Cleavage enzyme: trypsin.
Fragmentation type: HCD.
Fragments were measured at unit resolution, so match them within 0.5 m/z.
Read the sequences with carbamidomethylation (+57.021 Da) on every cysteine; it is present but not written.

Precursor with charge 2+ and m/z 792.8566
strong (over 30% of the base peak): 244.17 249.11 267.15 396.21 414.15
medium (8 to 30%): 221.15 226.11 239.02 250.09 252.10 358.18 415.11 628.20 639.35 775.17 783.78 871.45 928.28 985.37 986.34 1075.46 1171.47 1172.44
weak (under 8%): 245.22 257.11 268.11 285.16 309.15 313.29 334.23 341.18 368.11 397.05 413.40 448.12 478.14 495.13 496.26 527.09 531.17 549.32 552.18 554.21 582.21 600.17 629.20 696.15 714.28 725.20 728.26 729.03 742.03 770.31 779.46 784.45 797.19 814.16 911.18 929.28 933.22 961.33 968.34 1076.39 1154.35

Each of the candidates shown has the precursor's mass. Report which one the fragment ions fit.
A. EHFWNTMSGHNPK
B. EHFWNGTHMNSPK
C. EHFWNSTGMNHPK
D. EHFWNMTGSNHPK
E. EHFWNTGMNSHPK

Answer: A

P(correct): 0.99
Fragment assignments: 226.11 is y2-H2O, 239.02 is a2, 244.17 is y2, 249.11 is b2-H2O, 267.15 is b2, 341.18 is y3-NH3, 358.18 is y3, 396.21 is b3-H2O, 397.05 is b3-H2O isotope, 414.15 is b3, 415.11 is b3 isotope, 478.14 is y4-NH3, 495.13 is y4, 552.18 is y5, 582.21 is b4-H2O, 600.17 is b4, 639.35 is y6, 696.15 is b5-H2O, 714.28 is b5, 770.31 is y7, 783.78 is precursor-H2O^2, 797.19 is b6-H2O, 871.45 is y8, 928.28 is b7-H2O, 968.34 is y9-NH3, 985.37 is y9, 986.34 is y9 isotope, 1171.47 is y10, 1172.44 is y10 isotope